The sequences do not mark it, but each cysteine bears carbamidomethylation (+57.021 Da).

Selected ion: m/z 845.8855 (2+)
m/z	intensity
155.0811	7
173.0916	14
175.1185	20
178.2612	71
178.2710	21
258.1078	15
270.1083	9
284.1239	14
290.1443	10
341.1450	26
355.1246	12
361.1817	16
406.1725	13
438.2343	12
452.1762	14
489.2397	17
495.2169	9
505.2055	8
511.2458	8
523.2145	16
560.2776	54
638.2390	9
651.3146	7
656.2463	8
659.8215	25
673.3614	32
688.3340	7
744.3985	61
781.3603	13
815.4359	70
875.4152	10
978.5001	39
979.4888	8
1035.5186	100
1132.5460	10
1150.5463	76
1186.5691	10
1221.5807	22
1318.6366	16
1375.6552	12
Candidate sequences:
#1 EAN[+0.9840]GPADGYAAIAQADR (confidence 95%)
Modifications: deamidation on N3
Intensity explained: 79%
Observed mass: 1689.756 Da
Order not fixed by the main ion series: A2-N3
Peak labels:
155.0811	7	int GP
173.0916	14	a2
175.1185	20	y1
178.2612	71	unknown
178.2710	21	unknown
258.1078	15	unknown
270.1083	9	int N[+0.9840]GP
284.1239	14	int PAD
290.1443	10	y2
341.1450	26	int AN[+0.9840]GP
355.1246	12	b4-H2O
361.1817	16	y3
406.1725	13	unknown
438.2343	12	unknown
452.1762	14	b5-H2O
489.2397	17	y4
495.2169	9	unknown
505.2055	8	unknown
511.2458	8	unknown
523.2145	16	b6-H2O
560.2776	54	y5
638.2390	9	b7-H2O
651.3146	7	y13-NH3++
656.2463	8	b7
659.8215	25	y13++
673.3614	32	y6
688.3340	7	y14++
744.3985	61	y7
781.3603	13	y16++
815.4359	70	y8
875.4152	10	unknown
978.5001	39	y9
979.4888	8	unknown
1035.5186	100	y10
1132.5460	10	unknown
1150.5463	76	y11
1186.5691	10	unknown
1221.5807	22	y12
1318.6366	16	y13
1375.6552	12	y14

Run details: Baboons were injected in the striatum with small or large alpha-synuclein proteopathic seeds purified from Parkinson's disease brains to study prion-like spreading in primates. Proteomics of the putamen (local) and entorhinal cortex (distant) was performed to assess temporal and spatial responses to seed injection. Experimental condition: organism: Papio (baboon). Digestion was done with trypsin. Acquisition: HCD on Orbitrap Fusion Lumos.